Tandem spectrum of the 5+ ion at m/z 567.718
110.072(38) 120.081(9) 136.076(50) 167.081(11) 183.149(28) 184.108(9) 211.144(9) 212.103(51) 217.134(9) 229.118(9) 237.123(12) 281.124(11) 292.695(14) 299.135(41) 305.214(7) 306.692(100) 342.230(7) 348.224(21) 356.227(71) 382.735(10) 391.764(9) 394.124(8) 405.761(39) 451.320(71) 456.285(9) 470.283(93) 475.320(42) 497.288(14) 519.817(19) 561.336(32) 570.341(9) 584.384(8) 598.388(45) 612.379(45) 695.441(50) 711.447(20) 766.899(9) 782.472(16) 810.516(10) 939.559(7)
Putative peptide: [TMTpro]-GLHVVEVTYDDVPIPNSPFK[TMTpro], near certain, 99%
Mods: a TMTpro tag on the N-terminus and a TMTpro tag on K20; Elemental formula: C119[13C]14H206N26[15N]4O37; Bonds covered: 13 of 19; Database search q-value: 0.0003; From protein: Filamin-B (FLNB, O75369); Residues the ladder does not order: G1-L2, Y9-D11, V12-I14, P15-N16
Explained peaks:
m/z 451.320: y1
m/z 598.388: y2
m/z 695.441: y3
m/z 348.224: y3(2+)
m/z 782.472: y4
m/z 497.288: y6(2+)
m/z 475.320: b2
m/z 612.379: b3
m/z 306.692: b3(2+)
m/z 711.447: b4
m/z 356.227: b4(2+)
m/z 810.516: b5
m/z 405.761: b5(2+)
m/z 939.559: b6
m/z 470.283: b6(2+)
m/z 519.817: b7(2+)
m/z 570.341: b8(2+)
m/z 766.899: b11(2+)
m/z 382.735: y4-18(2+)
m/z 561.336: b8-18(2+)
m/z 584.384: a3
m/z 183.149: int(PI-28)
m/z 184.108: int(PN-28)
m/z 211.144: int(PI)
m/z 212.103: int(PN)
m/z 229.118: int(VE)
m/z 281.124: int(PNS-18)
m/z 299.135: int(PNS)
m/z 394.124: int(YDD)
m/z 110.072: immonium H
m/z 120.081: immonium F
m/z 136.076: immonium Y
m/z 305.214: intact tag

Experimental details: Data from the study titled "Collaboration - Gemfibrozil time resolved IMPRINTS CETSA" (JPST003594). The biological material was derived from Homo sapiens. Recorded for this sample: strain: PC3; fraction: 12. Proteolysis: trypsin. The measurements used Q Exactive as the mass spectrometer and HCD for fragmentation.